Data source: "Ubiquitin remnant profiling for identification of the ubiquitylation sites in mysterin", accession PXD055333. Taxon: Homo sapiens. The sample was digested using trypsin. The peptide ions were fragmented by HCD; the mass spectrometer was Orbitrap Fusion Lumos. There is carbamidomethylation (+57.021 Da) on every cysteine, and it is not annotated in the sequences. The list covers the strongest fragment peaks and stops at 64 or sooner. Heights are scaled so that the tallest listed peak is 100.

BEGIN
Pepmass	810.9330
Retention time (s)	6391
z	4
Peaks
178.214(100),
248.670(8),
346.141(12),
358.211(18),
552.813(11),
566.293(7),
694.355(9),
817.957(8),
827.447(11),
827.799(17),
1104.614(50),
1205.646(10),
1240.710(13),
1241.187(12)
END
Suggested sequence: DTFNGNLPFLFK[+114.0429]VLSVETPLSIQAHPNK (prob. 0.60)
Interpreted peaks: 346.141 (b3-H2O), 358.211 (y3), 552.813 (y10++), 694.355 (y6), 1104.614 (y10), 1205.646 (y11)